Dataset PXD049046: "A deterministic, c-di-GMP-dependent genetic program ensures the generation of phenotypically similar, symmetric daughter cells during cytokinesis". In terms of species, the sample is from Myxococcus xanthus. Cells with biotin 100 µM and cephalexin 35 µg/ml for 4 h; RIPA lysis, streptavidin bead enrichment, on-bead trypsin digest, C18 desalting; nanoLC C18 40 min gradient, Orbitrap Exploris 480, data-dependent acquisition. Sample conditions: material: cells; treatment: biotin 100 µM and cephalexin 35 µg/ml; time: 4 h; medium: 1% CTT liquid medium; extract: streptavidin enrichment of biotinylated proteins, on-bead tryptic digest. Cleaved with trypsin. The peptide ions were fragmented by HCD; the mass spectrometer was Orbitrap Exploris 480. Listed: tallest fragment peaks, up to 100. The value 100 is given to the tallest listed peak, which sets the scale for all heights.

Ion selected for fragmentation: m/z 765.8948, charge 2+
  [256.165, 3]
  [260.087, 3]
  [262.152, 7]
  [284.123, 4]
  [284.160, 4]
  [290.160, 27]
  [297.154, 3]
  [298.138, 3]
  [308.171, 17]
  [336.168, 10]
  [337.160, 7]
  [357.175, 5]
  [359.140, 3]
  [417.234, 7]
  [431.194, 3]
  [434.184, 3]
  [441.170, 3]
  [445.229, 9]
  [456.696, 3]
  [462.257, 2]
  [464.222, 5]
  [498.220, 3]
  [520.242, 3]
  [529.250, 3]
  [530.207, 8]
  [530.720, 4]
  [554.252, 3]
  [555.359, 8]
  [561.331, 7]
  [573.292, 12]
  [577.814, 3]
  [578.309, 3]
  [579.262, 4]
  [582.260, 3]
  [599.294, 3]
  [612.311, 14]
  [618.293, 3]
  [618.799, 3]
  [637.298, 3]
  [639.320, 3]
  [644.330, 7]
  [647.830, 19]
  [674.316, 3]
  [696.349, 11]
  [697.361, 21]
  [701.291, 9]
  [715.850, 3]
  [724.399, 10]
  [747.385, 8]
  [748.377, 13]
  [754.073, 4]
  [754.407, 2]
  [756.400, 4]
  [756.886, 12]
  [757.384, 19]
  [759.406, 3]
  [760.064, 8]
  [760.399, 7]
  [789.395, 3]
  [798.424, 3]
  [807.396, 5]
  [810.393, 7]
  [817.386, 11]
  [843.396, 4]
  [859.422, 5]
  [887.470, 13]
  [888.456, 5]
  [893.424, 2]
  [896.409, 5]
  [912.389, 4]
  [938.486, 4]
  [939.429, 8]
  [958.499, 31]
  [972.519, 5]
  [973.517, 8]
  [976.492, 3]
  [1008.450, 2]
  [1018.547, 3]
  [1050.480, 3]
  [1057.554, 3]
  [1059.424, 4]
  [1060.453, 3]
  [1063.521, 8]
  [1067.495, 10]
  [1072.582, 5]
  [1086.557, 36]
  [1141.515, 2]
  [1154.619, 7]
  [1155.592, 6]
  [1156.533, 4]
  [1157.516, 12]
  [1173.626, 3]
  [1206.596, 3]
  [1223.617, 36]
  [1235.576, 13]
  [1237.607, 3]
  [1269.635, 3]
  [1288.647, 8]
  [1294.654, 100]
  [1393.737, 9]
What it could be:
1) HVAHQAYYSLVSR (prob. 99%)
Mods: none | Molecular formula: C69H103N21O19 | Monoisotopic mass: 1529.7739 Da | Matched intensity: 55% | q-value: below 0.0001 | Observed mass: 1529.775 Da
Peak assignments: y(2) = 262.152, y(5) = 561.331, y(6) = 724.399, y(7) = 887.470, y(8) = 958.499, y(9) = 1086.557, y(10) = 1223.617, y(10)^2 = 612.311, y(11) = 1294.654, y(11)^2 = 647.830, y(12) = 1393.737, y(12)^2 = 697.361, b(3) = 308.171, b(4) = 445.229, b(5) = 573.292, b(6) = 644.330, b(7) = 807.396, b(9)^2 = 529.250, b(11) = 1269.635, y(10)-NH3 = 1206.596, y(11)-NH3^2 = 639.320, b(3)-H2O = 290.160, b(9)-H2O^2 = 520.242, a(4) = 417.234, precursor-H2O^2 = 756.886, precursor-NH3^2 = 757.384, AHQ internal = 337.160